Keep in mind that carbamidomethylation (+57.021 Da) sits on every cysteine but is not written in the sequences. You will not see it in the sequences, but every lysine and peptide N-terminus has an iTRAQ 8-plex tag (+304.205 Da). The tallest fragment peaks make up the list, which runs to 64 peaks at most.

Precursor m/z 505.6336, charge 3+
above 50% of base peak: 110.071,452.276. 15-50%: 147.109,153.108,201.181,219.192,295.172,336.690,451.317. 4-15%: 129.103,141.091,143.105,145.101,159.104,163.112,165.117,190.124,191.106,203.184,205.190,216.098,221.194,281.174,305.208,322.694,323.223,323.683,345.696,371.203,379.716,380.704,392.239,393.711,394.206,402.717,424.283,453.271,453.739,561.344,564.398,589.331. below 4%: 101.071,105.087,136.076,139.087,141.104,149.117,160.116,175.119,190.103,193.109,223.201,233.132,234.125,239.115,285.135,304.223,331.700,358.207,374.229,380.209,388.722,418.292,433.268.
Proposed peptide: FHTNFLK 95%
Chemical formula: C58[13C]14H111N17[15N]2O16; Monoisotopic mass: 1513.8867 Da; Precursor mass error: -5.1 ppm; Matched intensity: 49%; Bond coverage: 6 of 6; Observed mass: 1513.879 Da
Assignments: 110.071: H immonium, 216.098: int(TN), 239.115: int(HT), 295.172: b2^2, 336.690: b3-18^2, 345.696: b3^2, 393.711: b4-18^2, 394.206: b4-17^2, 402.717: b4^2, 424.283: a1, 451.317: y1, 452.276: b1, 561.344: a2, 564.398: y2, 589.331: b2

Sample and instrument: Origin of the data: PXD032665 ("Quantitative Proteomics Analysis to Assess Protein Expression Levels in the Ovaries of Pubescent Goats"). The sample analysed here came from Capra hircus. Sample details: strain: Anhui white goat; material: ovary; itraq mix: prepubertal and pubertal ovaries. Proteolysis: trypsin. Mass spectrometer used: Q Exactive HF.